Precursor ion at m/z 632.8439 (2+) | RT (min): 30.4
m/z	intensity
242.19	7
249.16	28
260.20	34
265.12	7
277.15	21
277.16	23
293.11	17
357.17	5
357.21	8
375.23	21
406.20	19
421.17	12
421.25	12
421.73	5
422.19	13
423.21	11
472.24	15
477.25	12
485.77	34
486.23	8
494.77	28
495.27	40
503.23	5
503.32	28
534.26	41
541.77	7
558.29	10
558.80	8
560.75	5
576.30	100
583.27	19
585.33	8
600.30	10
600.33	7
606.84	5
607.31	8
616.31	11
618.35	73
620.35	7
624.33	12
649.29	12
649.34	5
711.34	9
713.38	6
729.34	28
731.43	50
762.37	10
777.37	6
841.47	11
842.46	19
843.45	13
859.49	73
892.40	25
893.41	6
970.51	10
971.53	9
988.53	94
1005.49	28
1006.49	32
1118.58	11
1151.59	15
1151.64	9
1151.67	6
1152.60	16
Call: IYEQIDKDLK [0.99]
Elemental formula: C57H93N13O19
Annotation:
242.19	7	y2-H2O
249.16	28	a2
260.20	34	y2
265.12	7	internal-YE-CO
277.15	21	unknown
277.16	23	b2
293.11	17	internal-YE
357.17	5	unknown
357.21	8	y3-H2O
375.23	21	y3
406.20	19	b3
421.17	12	internal-YEQ
421.25	12	y7-H2O++
421.73	5	y7-NH3++
422.19	13	unknown
423.21	11	unknown
472.24	15	internal-IDKD
477.25	12	unknown
485.77	34	y8-H2O++
486.23	8	unknown
494.77	28	y8++
495.27	40	unknown
503.23	5	unknown
503.32	28	y4
534.26	41	b4
541.77	7	unknown
558.29	10	unknown
558.80	8	unknown
560.75	5	unknown
576.30	100	y9++
583.27	19	unknown
585.33	8	unknown
600.30	10	unknown
600.33	7	y5-H2O
606.84	5	unknown
607.31	8	unknown
616.31	11	unknown
618.35	73	y5
620.35	7	unknown
624.33	12	parent-NH3++
649.29	12	unknown
649.34	5	unknown
711.34	9	unknown
713.38	6	unknown
729.34	28	unknown
731.43	50	y6
762.37	10	b6
777.37	6	unknown
841.47	11	y7-H2O
842.46	19	y7-NH3
843.45	13	unknown
859.49	73	y7
892.40	25	unknown
893.41	6	unknown
970.51	10	y8-H2O
971.53	9	unknown
988.53	94	y8
1005.49	28	b8
1006.49	32	b8 isotope
1118.58	11	b9
1151.59	15	y9
1151.64	9	unknown
1151.67	6	unknown
1152.60	16	y9 isotope

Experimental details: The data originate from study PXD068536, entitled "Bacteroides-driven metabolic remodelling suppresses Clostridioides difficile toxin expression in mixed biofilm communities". The sample was obtained from Phocaeicola dorei CL02T00C15. The study asks how Bacteroides species change Clostridioides difficile toxin expression in mixed biofilms. Proteomics compares Phocaeicola (Bacteroides) dorei biofilms grown alone with biofilms co-cultured with C. difficile, three biological replicates each. The sample: strain: CL02T00C15; medium: SAB+ broth. Enzymatic digestion was performed using trypsin. For these measurements the instrument was timsTOF Pro.